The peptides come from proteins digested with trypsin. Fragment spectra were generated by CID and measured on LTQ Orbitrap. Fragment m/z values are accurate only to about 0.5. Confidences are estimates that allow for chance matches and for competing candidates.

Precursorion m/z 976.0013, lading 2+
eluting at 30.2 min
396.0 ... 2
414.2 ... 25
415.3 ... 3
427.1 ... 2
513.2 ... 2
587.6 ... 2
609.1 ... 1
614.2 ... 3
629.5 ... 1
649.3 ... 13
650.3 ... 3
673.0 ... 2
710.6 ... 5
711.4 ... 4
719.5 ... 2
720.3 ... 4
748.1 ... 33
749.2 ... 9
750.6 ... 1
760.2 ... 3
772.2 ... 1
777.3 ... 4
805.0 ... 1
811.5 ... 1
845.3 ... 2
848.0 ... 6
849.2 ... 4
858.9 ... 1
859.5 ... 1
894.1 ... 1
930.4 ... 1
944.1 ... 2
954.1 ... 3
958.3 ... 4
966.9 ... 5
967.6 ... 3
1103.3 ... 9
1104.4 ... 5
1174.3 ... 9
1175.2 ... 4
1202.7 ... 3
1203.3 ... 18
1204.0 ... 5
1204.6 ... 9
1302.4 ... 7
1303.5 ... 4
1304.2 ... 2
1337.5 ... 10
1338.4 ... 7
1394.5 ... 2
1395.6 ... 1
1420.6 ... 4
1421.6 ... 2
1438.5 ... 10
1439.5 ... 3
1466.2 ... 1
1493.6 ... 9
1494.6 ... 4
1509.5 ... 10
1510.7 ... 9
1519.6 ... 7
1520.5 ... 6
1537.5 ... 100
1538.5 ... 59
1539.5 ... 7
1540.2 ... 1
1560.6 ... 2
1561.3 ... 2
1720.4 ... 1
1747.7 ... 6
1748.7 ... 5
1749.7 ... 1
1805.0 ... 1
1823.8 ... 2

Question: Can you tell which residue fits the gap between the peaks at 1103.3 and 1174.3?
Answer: The two peaks differ by 71.0; this matches alanine (A), residue mass 71.0.

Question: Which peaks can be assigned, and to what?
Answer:
mz,ion
414.2,y4
513.2,y5
614.2,y6
777.3,y7
1203.3,y11
1302.4,y12
649.3,b5
748.1,b6
845.3,b7
1103.3,b9
1174.3,b10
1337.5,b11
1438.5,b12
1537.5,b13
1747.7,b15
760.2,y7-NH3
1420.6,b12-H2O
1519.6,b13-H2O
720.3,a6
1509.5,a13
966.9,precursor-H2O(2+)
415.3,y4 M+1
650.3,b5 M+1
749.2,b6 M+1
1104.4,b9 M+1
1175.2,b10 M+1
1303.5,y12 M+1
1338.4,b11 M+1
1421.6,b12-H2O M+1
1439.5,b12 M+1
1538.5,b13 M+1
1748.7,b15 M+1

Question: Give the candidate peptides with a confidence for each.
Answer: SFREEVPEEAYTVPIGK
Conf.: confident, 99%

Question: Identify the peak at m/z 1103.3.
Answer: The identity of the m/z 1103.3 peak is b9: the first 9 residues (SFREEVPEE), charge 1+.

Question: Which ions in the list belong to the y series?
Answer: y4, y5, y6, y7, y11 and y12.

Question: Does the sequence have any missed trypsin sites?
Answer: The sequence shows 1: after R3.